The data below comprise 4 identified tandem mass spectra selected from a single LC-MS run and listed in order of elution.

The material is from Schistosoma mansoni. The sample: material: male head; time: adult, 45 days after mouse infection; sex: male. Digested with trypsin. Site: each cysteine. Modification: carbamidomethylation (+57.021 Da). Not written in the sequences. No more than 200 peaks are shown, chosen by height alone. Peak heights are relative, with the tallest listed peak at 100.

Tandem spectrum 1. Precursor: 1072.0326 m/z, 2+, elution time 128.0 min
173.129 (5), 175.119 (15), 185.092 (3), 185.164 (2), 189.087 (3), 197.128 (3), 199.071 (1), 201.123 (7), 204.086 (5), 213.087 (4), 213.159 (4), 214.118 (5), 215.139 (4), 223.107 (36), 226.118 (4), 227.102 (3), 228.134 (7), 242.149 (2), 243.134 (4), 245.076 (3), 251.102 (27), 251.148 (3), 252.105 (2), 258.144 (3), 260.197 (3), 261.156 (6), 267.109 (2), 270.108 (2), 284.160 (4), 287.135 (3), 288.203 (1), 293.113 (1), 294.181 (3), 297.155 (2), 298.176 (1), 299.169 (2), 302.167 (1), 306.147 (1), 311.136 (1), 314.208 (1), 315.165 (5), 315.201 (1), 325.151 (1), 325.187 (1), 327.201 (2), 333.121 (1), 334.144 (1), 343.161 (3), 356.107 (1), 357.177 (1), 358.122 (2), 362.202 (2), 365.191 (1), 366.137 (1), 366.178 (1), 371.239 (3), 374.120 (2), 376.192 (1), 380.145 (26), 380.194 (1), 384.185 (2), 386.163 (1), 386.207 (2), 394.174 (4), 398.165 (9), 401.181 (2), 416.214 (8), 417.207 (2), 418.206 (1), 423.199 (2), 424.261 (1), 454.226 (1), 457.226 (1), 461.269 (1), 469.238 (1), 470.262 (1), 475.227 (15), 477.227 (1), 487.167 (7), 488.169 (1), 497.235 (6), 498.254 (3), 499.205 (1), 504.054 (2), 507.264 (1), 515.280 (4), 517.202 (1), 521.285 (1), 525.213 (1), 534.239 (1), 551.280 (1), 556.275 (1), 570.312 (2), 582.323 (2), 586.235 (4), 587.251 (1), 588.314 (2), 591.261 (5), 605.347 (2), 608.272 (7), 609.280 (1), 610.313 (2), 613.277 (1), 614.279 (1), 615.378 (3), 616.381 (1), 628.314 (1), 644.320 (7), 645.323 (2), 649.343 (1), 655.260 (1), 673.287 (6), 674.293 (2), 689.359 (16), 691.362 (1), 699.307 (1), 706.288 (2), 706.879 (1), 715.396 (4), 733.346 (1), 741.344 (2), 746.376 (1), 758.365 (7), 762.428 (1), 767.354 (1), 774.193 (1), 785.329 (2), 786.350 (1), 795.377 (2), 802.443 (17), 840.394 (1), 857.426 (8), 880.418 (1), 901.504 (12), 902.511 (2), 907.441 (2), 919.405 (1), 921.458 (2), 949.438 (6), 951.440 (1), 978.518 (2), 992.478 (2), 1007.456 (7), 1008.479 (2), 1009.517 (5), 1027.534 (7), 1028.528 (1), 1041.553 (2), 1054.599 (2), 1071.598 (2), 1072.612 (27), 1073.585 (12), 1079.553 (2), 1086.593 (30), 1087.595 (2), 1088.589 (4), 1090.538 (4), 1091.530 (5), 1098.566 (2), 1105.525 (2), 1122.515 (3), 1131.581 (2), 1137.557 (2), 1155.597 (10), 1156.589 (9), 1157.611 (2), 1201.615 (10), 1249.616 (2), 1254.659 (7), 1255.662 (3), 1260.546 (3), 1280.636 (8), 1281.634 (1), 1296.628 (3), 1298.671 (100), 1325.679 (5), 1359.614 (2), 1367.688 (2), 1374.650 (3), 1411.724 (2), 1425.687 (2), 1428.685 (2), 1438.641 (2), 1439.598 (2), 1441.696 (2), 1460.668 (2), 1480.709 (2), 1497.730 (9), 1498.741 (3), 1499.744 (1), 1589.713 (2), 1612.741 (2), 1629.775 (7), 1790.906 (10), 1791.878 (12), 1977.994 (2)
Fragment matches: 394.174 (y3+), 507.264 (y4+), 644.320 (y5+), 758.365 (y6+), 857.426 (y7+), 1027.534 (y9+), 1098.566 (y10+), 1155.597 (y11+), 1254.659 (y12+), 1325.679 (y13+), 1497.730 (y15+), 921.458 (y18++), 189.087 (b2+), 302.167 (b3+), 416.214 (b4+), 515.280 (b5+), 741.344 (y6-NH3+), 840.394 (y7-NH3+), 1009.517 (y9-H2O+), 1480.709 (y15-NH3+), 284.160 (b3-H2O+), 498.254 (b5-NH3+), 628.314 (b6-H2O+), 1367.688 (b15-H2O+), 645.323 (y5+ isotope), 1028.528 (y9+ isotope), 1255.662 (y12+ isotope), 1498.741 (y15+ isotope), 1499.744 (y15+ 2nd isotope)
ID: TSINVMGDAVGAGIVNHLCSK (fairly high, 90%)

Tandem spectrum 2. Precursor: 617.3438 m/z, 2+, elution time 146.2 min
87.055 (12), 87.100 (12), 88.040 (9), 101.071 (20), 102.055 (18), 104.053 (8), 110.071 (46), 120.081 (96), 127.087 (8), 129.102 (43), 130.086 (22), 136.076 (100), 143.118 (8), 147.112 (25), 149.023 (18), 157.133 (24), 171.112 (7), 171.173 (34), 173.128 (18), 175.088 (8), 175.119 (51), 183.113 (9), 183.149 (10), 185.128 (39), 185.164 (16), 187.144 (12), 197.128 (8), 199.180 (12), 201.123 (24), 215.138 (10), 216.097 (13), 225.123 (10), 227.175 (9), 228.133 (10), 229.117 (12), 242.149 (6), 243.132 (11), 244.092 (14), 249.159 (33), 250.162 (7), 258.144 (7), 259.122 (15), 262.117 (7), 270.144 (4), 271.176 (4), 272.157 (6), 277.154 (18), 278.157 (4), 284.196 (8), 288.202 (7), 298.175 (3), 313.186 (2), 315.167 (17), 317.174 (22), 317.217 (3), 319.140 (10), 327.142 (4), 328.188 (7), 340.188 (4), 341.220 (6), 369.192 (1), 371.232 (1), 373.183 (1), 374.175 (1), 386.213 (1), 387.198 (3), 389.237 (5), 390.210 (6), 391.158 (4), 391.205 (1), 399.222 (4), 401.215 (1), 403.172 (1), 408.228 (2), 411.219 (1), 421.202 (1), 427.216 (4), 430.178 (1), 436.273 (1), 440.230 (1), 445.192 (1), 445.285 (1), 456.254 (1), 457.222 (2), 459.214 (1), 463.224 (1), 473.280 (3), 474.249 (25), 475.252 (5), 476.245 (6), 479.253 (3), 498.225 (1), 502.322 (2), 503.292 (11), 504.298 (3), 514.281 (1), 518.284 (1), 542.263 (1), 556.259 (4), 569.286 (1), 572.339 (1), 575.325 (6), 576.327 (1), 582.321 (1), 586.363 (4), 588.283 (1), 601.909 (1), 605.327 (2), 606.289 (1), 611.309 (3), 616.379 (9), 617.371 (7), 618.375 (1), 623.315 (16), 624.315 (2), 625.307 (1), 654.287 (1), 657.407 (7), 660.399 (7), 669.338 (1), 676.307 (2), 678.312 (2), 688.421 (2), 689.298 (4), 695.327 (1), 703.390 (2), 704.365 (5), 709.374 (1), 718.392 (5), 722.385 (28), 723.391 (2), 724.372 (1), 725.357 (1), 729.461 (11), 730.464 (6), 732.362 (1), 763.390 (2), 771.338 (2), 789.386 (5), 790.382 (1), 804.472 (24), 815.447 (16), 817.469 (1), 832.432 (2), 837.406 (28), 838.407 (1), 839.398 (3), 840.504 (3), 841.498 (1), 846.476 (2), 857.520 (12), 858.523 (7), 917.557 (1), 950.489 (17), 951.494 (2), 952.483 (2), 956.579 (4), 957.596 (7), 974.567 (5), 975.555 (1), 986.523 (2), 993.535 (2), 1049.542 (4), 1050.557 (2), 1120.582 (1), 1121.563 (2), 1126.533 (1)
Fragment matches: 147.112 (y1+), 317.217 (y3+), 815.447 (y7+), 408.228 (y7++), 1049.542 (y9+), 1120.582 (y10+), 185.128 (b2+), 272.157 (b3+), 130.086 (y1-NH3+), 399.222 (y7-H2O++), 401.215 (b4-H2O+), 157.133 (a2+), 101.071 (immonium Q), 120.081 (immonium F)
ID: IASFIQEQGIK (fairly high, 90%)

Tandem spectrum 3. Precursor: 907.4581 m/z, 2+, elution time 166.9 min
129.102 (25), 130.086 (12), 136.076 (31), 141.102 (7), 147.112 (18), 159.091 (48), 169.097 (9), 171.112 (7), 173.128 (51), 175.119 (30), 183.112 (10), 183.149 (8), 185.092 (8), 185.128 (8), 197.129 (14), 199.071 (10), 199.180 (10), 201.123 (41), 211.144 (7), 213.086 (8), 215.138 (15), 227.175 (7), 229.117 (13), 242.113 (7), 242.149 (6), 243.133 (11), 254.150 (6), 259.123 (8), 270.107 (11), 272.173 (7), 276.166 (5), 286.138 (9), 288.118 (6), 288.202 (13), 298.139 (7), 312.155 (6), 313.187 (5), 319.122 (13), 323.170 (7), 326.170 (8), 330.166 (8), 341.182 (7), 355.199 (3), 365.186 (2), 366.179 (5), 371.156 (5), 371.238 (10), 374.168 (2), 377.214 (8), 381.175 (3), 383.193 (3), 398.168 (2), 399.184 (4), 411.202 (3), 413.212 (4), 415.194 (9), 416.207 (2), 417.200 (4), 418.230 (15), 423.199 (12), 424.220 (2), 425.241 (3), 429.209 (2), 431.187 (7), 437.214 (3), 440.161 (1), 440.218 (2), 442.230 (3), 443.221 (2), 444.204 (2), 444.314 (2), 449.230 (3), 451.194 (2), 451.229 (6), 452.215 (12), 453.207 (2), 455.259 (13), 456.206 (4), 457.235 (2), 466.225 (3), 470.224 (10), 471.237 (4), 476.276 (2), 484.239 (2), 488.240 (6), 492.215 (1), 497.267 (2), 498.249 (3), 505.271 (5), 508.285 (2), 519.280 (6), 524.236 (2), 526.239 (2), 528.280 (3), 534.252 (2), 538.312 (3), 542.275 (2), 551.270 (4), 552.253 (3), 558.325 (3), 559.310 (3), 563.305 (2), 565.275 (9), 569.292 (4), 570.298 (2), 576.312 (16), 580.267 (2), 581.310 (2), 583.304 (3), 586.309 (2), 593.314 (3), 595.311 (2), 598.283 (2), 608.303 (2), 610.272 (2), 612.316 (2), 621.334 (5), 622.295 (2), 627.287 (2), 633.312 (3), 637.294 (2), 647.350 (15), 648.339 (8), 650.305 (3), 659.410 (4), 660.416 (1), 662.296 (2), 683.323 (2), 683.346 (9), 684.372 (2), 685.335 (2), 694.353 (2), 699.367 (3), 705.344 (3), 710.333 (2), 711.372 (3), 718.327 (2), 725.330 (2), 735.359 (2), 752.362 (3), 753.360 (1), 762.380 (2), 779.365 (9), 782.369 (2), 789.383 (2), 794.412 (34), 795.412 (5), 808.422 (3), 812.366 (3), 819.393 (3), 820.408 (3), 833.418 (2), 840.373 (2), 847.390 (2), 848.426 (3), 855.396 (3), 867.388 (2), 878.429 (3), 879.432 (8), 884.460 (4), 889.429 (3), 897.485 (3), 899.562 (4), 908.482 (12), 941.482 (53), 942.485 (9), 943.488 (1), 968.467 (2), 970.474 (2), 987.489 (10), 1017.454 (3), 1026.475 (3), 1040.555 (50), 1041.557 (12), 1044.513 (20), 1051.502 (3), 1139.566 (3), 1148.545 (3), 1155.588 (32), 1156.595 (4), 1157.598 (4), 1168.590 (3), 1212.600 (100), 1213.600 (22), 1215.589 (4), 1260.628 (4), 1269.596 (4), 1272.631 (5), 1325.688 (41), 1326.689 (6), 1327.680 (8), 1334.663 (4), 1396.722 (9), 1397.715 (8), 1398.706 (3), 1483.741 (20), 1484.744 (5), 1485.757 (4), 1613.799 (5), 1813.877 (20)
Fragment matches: 175.119 (y1+), 276.166 (y2+), 377.214 (y3+), 505.271 (y4+), 576.312 (y5+), 647.350 (y6+), 794.412 (y7+), 941.482 (y8+), 471.237 (y8++), 1040.555 (y9+), 1155.588 (y10+), 1212.600 (y11+), 1325.688 (y12+), 1396.722 (y13+), 1483.741 (y14+), 201.123 (b2+), 330.166 (b3+), 417.200 (b4+), 488.240 (b5+), 569.292 (y10-H2O++), 598.283 (y11-NH3++), 183.112 (b2-H2O+), 312.155 (b3-H2O+), 399.184 (b4-H2O+), 470.224 (b5-H2O+), 583.304 (b6-H2O+), 1148.545 (b11-H2O+), 173.128 (a2+), 171.112 (internal LG), 185.128 (internal AL), 229.117 (internal VE), 242.149 (internal ALG), 270.107 (internal ESA-H2O), 286.138 (internal LGD), 288.118 (internal ESA), 366.179 (internal FFA), 795.412 (y7+ isotope), 942.485 (y8+ isotope), 943.488 (y8+ 2nd isotope), 1041.557 (y9+ isotope), 1156.595 (y10+ isotope), 1157.598 (y10+ 2nd isotope), 1213.600 (y11+ isotope), 1326.689 (y12+ isotope), 1397.715 (y13+ isotope), 1484.744 (y14+ isotope), 1485.757 (y14+ 2nd isotope)
ID: TVESALGDVFFAAQTTR with an M+1 precursor (fairly high, 90%)

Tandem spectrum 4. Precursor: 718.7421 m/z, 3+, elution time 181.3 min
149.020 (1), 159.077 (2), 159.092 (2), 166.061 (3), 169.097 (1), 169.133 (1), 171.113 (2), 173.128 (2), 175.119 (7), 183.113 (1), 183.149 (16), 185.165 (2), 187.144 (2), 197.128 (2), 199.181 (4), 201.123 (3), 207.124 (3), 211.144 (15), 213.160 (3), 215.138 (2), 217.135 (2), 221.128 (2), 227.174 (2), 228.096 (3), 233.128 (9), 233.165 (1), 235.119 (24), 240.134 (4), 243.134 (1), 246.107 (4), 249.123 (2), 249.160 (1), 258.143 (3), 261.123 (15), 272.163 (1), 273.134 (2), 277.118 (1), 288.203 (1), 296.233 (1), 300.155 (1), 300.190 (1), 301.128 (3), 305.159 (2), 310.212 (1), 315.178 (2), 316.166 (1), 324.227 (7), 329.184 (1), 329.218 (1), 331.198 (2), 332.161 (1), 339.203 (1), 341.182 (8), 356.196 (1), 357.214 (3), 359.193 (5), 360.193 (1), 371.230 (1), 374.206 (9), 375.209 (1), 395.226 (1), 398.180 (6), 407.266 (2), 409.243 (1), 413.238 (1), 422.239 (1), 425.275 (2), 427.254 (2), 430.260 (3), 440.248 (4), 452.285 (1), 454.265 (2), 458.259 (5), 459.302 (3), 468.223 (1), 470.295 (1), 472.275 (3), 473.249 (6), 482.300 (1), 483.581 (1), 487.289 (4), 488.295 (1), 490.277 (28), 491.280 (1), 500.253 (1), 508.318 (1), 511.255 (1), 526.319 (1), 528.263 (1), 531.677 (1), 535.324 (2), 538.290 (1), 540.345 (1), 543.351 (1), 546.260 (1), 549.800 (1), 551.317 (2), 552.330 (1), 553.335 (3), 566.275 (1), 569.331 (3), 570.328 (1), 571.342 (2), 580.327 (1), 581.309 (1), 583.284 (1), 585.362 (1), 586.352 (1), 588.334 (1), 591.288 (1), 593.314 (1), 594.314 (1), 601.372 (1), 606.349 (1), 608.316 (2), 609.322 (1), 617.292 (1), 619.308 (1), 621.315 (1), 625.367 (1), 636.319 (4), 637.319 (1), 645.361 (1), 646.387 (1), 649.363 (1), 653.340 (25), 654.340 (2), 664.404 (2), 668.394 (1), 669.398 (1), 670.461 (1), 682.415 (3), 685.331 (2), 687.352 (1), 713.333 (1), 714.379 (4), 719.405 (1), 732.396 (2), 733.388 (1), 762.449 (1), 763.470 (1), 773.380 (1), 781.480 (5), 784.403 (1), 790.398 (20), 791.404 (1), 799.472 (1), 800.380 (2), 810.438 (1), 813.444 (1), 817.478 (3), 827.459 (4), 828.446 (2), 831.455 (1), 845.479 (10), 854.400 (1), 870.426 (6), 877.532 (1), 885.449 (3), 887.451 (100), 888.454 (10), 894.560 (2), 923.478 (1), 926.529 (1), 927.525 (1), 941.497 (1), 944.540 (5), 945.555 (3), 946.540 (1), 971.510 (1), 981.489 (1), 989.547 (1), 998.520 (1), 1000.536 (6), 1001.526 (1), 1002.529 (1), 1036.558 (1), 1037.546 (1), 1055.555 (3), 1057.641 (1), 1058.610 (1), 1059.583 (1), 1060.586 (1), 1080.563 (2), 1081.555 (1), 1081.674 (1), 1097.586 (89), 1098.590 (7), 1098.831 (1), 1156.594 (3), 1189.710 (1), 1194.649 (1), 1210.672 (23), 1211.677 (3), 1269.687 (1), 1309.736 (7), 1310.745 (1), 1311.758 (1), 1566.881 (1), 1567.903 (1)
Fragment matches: 175.119 (y1+), 490.277 (y4+), 653.340 (y5+), 790.398 (y6+), 887.451 (y7+), 1000.536 (y8+), 1097.586 (y9+), 1210.672 (y10+), 1309.736 (y11+), 1566.881 (y14+), 261.123 (b2+), 374.206 (b3+), 487.289 (b4+), 588.334 (b5+), 645.361 (b6+), 732.396 (b7+), 845.479 (b8+), 944.540 (b9+), 305.159 (y2-NH3+), 473.249 (y4-NH3+), 636.319 (y5-NH3+), 870.426 (y7-NH3+), 1080.563 (y9-NH3+), 356.196 (b3-H2O+), 714.379 (b7-H2O+), 827.459 (b8-H2O+), 926.529 (b9-H2O+), 233.128 (a2+), 817.478 (a8+), 159.077 (internal TG), 169.097 (internal PA), 173.128 (internal SL-CO), 183.113 (internal SL-H2O), 183.149 (internal PL-CO), 185.165 (internal LV-CO), 187.144 (internal IT-CO), 197.128 (internal IT-H2O), 199.181 (internal LI-CO), 201.123 (internal SL), 207.124 (internal PH-CO), 211.144 (internal PL), 213.160 (internal LV), 215.138 (internal IT), 227.174 (internal LI), 228.096 (internal TGS-H2O), 235.119 (internal PH), 240.134 (internal GSL-H2O), 246.107 (internal TGS), 258.143 (internal GSL), 272.163 (internal ITG), 273.134 (internal HY-CO), 300.190 (internal SLV), 301.128 (internal HY), 310.212 (internal VLP), 316.166 (internal PAF), 324.227 (internal PLI), 332.161 (internal YPA), 357.214 (internal GSLV), 359.193 (internal ITGS), 398.180 (internal PHY), 425.275 (internal PLIT), 482.300 (internal PLITG), 566.275 (internal PHYPA), 569.331 (internal PLITGS), 608.316 (internal PIPHY), 360.193 (internal ITGS isotope), 375.209 (b3+ isotope), 488.295 (b4+ isotope), 491.280 (y4+ isotope), 570.328 (internal PLITGS isotope), 609.322 (internal PIPHY isotope), 637.319 (y5-NH3+ isotope), 654.340 (y5+ isotope), 791.404 (y6+ isotope), 888.454 (y7+ isotope), 927.525 (b9-H2O+ isotope), 1098.590 (y9+ isotope), 1211.677 (y10+ isotope), 1310.745 (y11+ isotope), 1311.758 (y11+ 2nd isotope)
ID: YPLITGSLVLPIPHYPAFR (high, 99%)